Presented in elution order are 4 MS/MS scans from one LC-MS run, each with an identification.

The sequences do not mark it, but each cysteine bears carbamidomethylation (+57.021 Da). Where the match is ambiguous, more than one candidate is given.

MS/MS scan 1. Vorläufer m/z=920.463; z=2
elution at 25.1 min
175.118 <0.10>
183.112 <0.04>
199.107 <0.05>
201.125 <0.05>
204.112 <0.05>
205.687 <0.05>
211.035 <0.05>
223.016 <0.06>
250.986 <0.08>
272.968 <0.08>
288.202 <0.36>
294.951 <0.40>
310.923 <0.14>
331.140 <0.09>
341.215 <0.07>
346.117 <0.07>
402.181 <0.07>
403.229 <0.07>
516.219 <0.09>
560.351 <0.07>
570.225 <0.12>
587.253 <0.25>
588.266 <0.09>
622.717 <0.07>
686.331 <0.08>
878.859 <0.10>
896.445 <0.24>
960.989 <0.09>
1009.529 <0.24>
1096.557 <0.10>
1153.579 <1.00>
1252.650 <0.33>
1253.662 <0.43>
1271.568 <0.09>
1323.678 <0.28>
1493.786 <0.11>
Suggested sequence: (+43.01)-NACKAVGSISSTAFDIR
Conf.: fairly high
Formula: C76H126N24O27S
Calculated mass: 1838.8945 Da
Fragment annotation:
175.118 → y1
183.112 → internal-SI-H2O
201.125 → internal-SI
288.202 → y2
403.229 → y3
896.445 → y8
1009.529 → y9
1096.557 → y10
1153.579 → y11
1252.650 → y12
1253.662 → y12 iso1
1323.678 → y13

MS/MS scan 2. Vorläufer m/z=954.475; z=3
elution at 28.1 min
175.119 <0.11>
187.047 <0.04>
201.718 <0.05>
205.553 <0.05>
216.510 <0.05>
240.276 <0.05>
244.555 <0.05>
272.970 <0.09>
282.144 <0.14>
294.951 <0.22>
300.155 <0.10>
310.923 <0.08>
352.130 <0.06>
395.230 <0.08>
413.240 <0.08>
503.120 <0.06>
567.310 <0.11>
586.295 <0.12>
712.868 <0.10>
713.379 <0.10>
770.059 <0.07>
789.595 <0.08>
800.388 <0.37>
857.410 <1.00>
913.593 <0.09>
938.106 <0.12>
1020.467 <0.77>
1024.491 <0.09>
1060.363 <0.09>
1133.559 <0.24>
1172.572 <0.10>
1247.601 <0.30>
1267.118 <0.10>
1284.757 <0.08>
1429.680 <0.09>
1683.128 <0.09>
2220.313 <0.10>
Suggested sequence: (+42.01)-EKITAQSIEELCAVNLYGPDAQVDR
Conf.: fairly high
Formula: C122H197N33O44S
Calculated mass: 2860.3913 Da
Fragment annotation:
175.119 → y1
282.144 → b2-H2O
300.155 → b2
395.230 → b3-H2O
413.240 → b3
567.310 → b5-H2O
586.295 → b10^2
713.379 → b6
800.388 → y7
857.410 → y8
1020.467 → y9
1133.559 → y10
1247.601 → y11

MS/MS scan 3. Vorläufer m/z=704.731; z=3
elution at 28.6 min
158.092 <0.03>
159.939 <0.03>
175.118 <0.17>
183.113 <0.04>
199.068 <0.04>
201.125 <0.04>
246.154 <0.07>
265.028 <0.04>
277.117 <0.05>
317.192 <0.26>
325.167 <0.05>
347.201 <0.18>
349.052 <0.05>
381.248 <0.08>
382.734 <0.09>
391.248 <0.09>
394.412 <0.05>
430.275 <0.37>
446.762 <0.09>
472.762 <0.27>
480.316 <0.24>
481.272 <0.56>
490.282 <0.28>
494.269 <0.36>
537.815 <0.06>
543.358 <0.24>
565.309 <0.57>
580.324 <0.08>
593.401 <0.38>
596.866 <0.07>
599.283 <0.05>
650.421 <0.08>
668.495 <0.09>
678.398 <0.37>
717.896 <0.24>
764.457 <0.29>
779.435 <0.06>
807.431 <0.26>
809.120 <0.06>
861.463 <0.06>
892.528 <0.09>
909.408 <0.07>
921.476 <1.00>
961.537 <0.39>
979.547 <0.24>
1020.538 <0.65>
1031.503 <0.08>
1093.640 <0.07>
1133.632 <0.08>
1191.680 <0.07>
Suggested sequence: (+42.01)-LPKVIGNQSLVNELAFTAR
Conf.: high
Formula: C95H158N26O28
Calculated mass: 2111.1739 Da
Fragment annotation:
158.092 → y1-NH3
175.118 → y1
183.113 → internal-SL-H2O
201.125 → internal-SL
246.154 → y2
347.201 → y3
381.248 → b3
382.734 → b7^2
446.762 → b8^2
480.316 → b4
481.272 → b9-H2O^2
490.282 → b9^2
494.269 → y4
537.815 → b10-H2O^2
565.309 → y5
593.401 → b5
650.421 → b6
678.398 → y6
717.896 → b13^2
764.457 → b7
807.431 → y7
892.528 → b8
921.476 → y8
961.537 → b9-H2O
979.547 → b9
1020.538 → y9
1133.632 → y10

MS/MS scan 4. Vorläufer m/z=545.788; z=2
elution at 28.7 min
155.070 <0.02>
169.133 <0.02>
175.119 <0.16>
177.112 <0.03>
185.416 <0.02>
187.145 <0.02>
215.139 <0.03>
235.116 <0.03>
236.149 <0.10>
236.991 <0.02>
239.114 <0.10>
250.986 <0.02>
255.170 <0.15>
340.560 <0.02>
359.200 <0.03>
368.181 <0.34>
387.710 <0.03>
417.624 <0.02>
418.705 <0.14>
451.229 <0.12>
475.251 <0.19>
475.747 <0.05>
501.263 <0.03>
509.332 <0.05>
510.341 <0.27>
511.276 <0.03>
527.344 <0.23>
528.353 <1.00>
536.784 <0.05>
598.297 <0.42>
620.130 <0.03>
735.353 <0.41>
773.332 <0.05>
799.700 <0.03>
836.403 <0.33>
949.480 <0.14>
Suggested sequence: (+42.01)-VLTHFFER
Conf.: high
Formula: C52H75N13O13
Calculated mass: 1089.5607 Da
Fragment annotation:
175.119 → y1
187.145 → internal-LT-CO
215.139 → internal-LT
239.114 → internal-TH
255.170 → b2
368.181 → y5^2
418.705 → y6^2
451.229 → y3
475.251 → y7^2
536.784 → precursor-H2O^2
598.297 → y4
735.353 → y5
836.403 → y6
949.480 → y7

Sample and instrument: The material is from Homo sapiens. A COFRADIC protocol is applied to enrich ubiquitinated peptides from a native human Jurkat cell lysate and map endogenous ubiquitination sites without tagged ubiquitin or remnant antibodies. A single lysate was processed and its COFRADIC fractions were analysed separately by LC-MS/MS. Sample conditions: run type: fraction series; strain: Jurkat; material: cell lysate; extract: ubiquitinated peptides (COFRADIC enrichment); method: Q Exactive. Protein cleavage by trypsin. Precursors were fragmented using HCD.